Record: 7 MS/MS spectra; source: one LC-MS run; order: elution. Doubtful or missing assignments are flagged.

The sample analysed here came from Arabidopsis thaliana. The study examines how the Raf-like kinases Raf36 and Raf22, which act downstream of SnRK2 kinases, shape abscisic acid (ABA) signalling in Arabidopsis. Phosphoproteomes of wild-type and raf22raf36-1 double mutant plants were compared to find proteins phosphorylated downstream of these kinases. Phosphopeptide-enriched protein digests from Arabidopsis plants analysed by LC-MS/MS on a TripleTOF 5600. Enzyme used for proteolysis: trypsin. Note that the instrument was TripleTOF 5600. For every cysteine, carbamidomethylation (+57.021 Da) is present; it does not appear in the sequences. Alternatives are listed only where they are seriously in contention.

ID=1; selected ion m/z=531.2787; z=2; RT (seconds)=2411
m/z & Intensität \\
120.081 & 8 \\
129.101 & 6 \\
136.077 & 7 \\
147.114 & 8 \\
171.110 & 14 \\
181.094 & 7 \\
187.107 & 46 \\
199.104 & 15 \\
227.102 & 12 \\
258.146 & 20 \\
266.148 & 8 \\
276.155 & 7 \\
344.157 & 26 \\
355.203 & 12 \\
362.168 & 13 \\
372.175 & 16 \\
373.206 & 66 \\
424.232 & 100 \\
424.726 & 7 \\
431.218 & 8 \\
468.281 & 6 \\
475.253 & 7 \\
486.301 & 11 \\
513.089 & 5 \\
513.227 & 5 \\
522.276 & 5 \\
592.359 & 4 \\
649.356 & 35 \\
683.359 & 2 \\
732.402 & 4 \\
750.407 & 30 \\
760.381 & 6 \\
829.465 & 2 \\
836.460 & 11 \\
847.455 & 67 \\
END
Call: DVPTYLPEK, very strong, 99%
Interpreted peaks: 129.101 y1-H2O; 136.077 imm(Y); 147.114 y1; 187.107 a2; 227.102 int PE; 258.146 y2-H2O; 276.155 y2; 355.203 y3-H2O; 373.206 y3; 424.232 y7++; 468.281 y4-H2O; 475.253 int PTYL; 486.301 y4; 522.276 parent-H2O++; 649.356 y5; 732.402 y6-H2O; 750.407 y6; 847.455 y7

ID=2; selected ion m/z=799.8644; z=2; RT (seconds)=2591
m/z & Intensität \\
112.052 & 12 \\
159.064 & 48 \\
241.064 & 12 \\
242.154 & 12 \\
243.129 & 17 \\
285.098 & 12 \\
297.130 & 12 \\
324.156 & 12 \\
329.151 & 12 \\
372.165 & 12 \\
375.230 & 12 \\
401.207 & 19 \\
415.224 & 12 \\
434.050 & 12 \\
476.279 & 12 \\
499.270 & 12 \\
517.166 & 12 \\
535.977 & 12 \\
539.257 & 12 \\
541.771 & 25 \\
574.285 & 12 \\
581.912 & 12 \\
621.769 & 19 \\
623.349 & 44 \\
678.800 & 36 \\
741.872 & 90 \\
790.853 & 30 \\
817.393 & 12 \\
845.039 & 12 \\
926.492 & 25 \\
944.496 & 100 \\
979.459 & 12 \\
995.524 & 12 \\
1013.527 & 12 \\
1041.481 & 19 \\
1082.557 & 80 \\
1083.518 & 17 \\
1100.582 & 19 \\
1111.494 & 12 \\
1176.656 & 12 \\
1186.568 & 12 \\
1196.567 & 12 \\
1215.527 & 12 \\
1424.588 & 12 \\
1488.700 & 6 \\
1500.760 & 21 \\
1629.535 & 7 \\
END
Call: LEGTSS[+79.9663]PSHFTSLR, strong, 95%
Interpreted peaks: 243.129 b2; 372.165 int SHF; 375.230 y3; 401.207 b4; 415.224 y7-H2O++; 476.279 y4; 623.349 y5; 678.800 y12++; 790.853 parent-H2O++; 926.492 y8-H2O; 944.496 y8; 1013.527 y9-H3PO4; 1111.494 y9; 1424.588 b13

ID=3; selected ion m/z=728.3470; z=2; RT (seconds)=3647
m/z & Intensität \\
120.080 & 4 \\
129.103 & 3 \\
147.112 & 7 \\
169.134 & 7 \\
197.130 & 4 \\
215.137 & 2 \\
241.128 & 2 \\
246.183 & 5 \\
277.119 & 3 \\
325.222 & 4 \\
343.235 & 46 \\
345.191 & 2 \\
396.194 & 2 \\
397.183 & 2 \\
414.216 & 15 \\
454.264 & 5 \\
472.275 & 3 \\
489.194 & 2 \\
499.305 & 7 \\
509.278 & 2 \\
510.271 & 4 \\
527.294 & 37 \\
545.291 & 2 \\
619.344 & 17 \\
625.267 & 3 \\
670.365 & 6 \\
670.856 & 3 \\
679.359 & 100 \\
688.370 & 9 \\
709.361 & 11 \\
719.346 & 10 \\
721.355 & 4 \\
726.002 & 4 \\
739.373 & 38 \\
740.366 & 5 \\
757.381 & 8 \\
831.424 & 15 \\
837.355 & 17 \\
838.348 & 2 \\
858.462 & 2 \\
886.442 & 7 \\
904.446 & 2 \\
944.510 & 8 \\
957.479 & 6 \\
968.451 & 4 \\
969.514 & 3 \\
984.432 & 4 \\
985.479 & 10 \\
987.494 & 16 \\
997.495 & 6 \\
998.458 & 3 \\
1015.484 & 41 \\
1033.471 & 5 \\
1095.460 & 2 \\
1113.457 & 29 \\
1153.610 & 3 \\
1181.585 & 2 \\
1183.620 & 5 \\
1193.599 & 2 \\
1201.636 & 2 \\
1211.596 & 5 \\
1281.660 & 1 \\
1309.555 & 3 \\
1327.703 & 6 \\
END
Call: RTSS[+79.9663]IPDFEPVK, strong, 95%
Interpreted peaks: 120.080 imm(F); 129.103 y1-H2O; 147.112 y1; 169.134 int PV-CO; 197.130 int PV; 241.128 b2-NH3; 246.183 y2; 277.119 int FE; 325.222 y3-H2O; 343.235 y3; 345.191 b3; 414.216 b4-H3PO4; 454.264 y4-H2O; 472.275 y4; 489.194 int PDFE; 527.294 b5-H3PO4; 619.344 y5; 625.267 b5; 679.359 parent-H3PO4++; 719.346 parent-H2O++; 739.373 b7-H3PO4; 831.424 y7; 837.355 b7; 886.442 b8-H3PO4; 944.510 y8; 984.432 b8; 1015.484 b9-H3PO4; 1095.460 b9-H2O; 1113.457 b9; 1211.596 b11-H3PO4

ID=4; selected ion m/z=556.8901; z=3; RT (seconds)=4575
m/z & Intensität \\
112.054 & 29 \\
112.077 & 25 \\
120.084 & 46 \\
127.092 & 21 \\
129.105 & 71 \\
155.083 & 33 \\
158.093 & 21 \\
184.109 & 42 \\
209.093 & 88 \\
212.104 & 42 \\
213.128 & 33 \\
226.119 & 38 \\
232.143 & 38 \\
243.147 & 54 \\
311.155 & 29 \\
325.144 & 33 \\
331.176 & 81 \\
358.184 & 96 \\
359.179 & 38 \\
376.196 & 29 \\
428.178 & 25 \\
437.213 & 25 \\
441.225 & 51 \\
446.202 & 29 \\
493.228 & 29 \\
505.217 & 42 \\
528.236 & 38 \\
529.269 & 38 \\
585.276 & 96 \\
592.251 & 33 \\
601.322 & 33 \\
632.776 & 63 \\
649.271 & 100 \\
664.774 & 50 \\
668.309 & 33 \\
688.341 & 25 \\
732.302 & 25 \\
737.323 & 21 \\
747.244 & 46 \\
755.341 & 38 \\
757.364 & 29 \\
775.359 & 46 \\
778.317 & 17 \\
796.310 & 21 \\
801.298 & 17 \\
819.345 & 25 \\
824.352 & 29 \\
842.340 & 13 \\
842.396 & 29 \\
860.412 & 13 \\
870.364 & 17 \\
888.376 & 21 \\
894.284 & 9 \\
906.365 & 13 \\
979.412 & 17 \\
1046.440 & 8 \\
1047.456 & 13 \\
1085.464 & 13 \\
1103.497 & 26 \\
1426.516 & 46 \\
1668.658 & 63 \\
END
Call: NKPGGFSSM[+15.9949]GSM[+15.9949]GS[+79.9663]GR, strong, 95%
Interpreted peaks: 158.093 y1-NH3; 212.104 int PGG; 226.119 b2-NH3; 232.143 y2; 243.147 b2; 325.144 y7-H3PO4++; 358.184 y4-H3PO4; 437.213 b5-NH3; 446.202 int PGGFS; 505.217 y5-H3PO4; 592.251 y6-H3PO4; 649.271 y7-H3PO4; 664.774 y14-H3PO4++; 688.341 b7; 747.244 y7; 757.364 b8-H2O; 775.359 b8; 796.310 y8-H3PO4; 894.284 y8; 979.412 b10; 1426.516 y14; 1668.658 parent

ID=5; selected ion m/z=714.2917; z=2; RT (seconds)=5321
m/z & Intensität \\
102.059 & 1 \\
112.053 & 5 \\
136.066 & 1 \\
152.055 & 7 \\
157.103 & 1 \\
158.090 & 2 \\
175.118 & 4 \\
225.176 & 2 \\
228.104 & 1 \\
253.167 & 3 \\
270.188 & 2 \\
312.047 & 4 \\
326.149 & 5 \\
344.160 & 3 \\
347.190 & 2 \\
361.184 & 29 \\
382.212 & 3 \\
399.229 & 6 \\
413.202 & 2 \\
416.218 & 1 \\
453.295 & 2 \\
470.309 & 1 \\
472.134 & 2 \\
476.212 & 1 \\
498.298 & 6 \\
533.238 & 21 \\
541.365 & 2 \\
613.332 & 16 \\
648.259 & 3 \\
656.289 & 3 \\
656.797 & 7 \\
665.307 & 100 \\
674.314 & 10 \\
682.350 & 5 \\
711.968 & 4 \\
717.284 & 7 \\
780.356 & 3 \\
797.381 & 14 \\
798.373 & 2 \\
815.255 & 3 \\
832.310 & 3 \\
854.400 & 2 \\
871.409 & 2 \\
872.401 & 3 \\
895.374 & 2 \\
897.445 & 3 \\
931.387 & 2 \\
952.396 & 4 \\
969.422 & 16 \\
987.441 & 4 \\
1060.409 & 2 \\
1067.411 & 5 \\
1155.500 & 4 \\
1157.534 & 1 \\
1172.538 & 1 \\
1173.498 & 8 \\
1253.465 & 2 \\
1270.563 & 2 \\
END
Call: RIEVDS[+79.9663]DGDGER, very strong, 99%
Interpreted peaks: 158.090 y1-NH3; 175.118 y1; 253.167 b2-NH3; 270.188 b2; 344.160 y3-NH3; 361.184 y3; 382.212 b3-NH3; 399.229 b3; 470.309 a4; 476.212 y4; 498.298 b4; 533.238 y5; 613.332 b5; 648.259 y6; 665.307 parent-H3PO4++; 682.350 b6-H3PO4; 717.284 y7-H3PO4; 797.381 b7-H3PO4; 815.255 y7; 832.310 y8-H3PO4; 854.400 b8-H3PO4; 931.387 y9-H3PO4; 969.422 b9-H3PO4; 1060.409 y10-H3PO4; 1067.411 b9; 1155.500 b11-H3PO4; 1173.498 y11-H3PO4; 1253.465 b11

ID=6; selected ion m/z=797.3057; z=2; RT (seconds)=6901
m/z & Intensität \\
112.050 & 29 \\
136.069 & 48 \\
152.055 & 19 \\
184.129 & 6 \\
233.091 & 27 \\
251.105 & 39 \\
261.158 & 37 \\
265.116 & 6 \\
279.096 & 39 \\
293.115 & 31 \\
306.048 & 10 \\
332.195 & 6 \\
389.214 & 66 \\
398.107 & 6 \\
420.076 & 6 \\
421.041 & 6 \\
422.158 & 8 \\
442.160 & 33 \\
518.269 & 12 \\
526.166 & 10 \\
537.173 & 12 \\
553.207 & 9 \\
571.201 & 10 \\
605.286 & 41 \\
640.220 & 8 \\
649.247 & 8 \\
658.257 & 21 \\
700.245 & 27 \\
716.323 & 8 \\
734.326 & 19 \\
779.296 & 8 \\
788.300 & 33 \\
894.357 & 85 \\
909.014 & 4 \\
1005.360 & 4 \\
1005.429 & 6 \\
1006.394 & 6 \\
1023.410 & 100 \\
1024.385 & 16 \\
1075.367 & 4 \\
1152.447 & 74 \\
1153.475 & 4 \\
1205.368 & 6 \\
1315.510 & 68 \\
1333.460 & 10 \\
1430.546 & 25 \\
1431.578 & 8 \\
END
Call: YDYEECESEGANK, very strong, 99%
Interpreted peaks: 251.105 a2; 261.158 y2; 265.116 int YE-CO; 279.096 b2; 293.115 int YE; 332.195 y3; 389.214 y4; 422.158 int YEE; 442.160 b3; 571.201 b4; 605.286 y6; 649.247 y11-H2O++; 658.257 y11++; 700.245 b5; 716.323 y7-H2O; 734.326 y7; 788.300 parent-H2O++; 894.357 y8; 1006.394 y9-NH3; 1023.410 y9; 1152.447 y10; 1315.510 y11; 1333.460 b11; 1430.546 y12

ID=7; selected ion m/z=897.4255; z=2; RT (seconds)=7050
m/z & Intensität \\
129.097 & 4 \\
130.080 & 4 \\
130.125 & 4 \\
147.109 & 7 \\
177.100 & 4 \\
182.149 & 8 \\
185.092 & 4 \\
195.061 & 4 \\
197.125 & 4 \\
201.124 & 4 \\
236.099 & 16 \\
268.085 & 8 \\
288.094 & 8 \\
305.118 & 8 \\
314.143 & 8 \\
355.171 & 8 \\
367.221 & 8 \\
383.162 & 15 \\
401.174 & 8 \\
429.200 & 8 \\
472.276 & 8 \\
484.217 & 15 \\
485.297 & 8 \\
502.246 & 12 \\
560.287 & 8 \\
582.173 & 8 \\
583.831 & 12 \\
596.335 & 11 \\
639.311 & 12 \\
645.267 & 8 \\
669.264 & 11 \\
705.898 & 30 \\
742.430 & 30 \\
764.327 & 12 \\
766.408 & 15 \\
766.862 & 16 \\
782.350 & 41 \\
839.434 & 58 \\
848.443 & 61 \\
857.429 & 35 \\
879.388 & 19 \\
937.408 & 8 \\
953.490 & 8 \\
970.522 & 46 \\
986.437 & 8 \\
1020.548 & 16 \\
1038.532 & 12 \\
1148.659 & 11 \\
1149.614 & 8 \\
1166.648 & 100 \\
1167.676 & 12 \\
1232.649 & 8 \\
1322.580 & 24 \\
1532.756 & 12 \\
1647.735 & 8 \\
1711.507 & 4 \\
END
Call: [+42.0106]-SSS[+79.9663]PFPVLDNRPIDK, weak, 50%; or [+42.0106]-S[+79.9663]SSPFPVLDNRPIDK, very weak, 25%; or [+42.0106]-SS[+79.9663]SPFPVLDNRPIDK, very weak, 25%
Too few site-determining ions to place the modification firmly.
Interpreted peaks (best match): 383.162 b4-H3PO4; 472.276 y4; 583.831 y10++; 705.898 y12++; 742.430 y6; 766.862 b13++; 839.434 b8-H3PO4; 848.443 parent-H3PO4++; 937.408 b8; 953.490 y8-NH3; 970.522 y8; 1148.659 y10-H2O; 1149.614 y10-NH3; 1166.648 y10; 1322.580 b11; 1647.735 b14